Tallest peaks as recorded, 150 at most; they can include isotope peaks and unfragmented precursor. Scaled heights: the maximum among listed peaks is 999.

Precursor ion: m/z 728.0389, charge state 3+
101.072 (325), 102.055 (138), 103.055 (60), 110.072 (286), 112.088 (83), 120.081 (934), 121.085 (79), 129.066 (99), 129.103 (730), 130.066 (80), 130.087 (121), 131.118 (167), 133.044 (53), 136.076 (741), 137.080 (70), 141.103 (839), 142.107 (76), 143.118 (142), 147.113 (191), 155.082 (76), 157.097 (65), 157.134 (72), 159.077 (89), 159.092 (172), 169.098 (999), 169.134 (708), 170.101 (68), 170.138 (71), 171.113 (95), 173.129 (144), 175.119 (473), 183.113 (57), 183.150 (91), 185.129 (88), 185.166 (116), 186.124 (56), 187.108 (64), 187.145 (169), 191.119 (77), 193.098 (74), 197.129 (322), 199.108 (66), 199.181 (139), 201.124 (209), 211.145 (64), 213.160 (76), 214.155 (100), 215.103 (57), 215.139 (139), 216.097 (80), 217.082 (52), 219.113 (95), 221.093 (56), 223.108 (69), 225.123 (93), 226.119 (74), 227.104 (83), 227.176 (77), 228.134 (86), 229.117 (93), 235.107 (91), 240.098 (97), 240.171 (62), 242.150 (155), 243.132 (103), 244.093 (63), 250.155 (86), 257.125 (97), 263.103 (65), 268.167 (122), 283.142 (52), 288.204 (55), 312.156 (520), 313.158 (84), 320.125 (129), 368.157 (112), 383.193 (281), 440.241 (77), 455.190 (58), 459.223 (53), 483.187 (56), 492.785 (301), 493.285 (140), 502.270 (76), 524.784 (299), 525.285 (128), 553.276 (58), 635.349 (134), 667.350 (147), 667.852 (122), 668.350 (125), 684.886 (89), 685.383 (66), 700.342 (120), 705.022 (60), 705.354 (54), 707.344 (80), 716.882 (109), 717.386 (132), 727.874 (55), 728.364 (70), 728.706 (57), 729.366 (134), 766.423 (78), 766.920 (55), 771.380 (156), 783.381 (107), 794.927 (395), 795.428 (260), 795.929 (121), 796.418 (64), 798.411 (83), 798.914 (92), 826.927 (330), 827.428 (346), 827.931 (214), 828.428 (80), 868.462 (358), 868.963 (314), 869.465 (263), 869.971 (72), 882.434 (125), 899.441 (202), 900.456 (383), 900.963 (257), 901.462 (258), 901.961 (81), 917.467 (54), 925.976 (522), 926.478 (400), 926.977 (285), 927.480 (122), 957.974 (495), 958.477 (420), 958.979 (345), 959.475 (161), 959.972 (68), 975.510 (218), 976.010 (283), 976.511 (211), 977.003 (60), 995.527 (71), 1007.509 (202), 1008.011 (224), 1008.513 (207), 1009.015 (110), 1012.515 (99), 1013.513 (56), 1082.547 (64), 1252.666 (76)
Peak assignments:
imm(Q): 101.072
imm(E): 102.055
imm(R-NH3): 112.088
imm(F): 120.081
imm(F) iso1: 121.085
imm(Y): 136.076
imm(Y) iso1: 137.080
a2: 141.103
a2 iso1: 142.107
b2: 169.098
b2 iso1: 170.101
y1: 175.119
a3: 240.171
b3-H2O: 250.155
b3: 268.167
internal PVD: 312.156
internal PVD iso1: 313.158
internal DFG: 320.125
b4: 383.193
internal PVDF: 459.223
internal DFGY: 483.187
y8-CH4SO++: 492.785
y8-CH4SO++ iso1: 493.285
y8++: 524.784
y8++ iso1: 525.285
y11-CH4SO++: 635.349
y11++: 667.350
y11++ iso1: 667.852
y11++ iso2: 668.350
y12-CH4SO++: 684.886
y12-CH4SO++ iso1: 685.383
y12++: 716.882
y12++ iso1: 717.386
y14-CH4SO++: 794.927
y14-CH4SO++ iso1: 795.428
y14-CH4SO++ iso2: 795.929
y13++: 798.411
y13++ iso1: 798.914
y14++: 826.927
y14++ iso1: 827.428
y14++ iso2: 827.931
y14++ iso3: 828.428
y15-CH4SO++: 868.462
y15-CH4SO++ iso1: 868.963
y15-CH4SO++ iso2: 869.465
y15-CH4SO++ iso3: 869.971
y15++: 900.456
y15++ iso1: 900.963
y15++ iso2: 901.462
y15++ iso3: 901.961
y16-CH4SO++: 925.976
y16-CH4SO++ iso1: 926.478
y16-CH4SO++ iso2: 926.977
y16-CH4SO++ iso3: 927.480
y16++: 957.974
y16++ iso1: 958.477
y16++ iso2: 958.979
y16++ iso3: 959.475
y17-CH4SO++: 975.510
y17-CH4SO++ iso1: 976.010
y17-CH4SO++ iso2: 976.511
y17++: 1007.509
y17++ iso1: 1008.011
y17++ iso2: 1008.513
y17++ iso3: 1009.015
Proposed peptides:
- APVDFGYVGIDSILEQM[Oxidation]RR (confident)
Monoisotopic mass: 2181.0888 Da
Error: +2.8 ppm
Backbone bonds with an ion: 9 of 18
Source protein: Septin-9 (SEPTIN9, Q9UHD8)
Order taken from the database: A1-P2, G9-D11, S12-R18

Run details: Conditions of this sample: organism: Homo sapiens; hepatitis C virus; strain: Huh7.5; material: cell lysate streptavidin pull-down; extract: biotinylated proteins, streptavidin enrichment, in-gel trypsin digest. Peptides were produced with trypsin as the protease. Fragmentation was carried out by HCD, with Q Exactive as the instrument.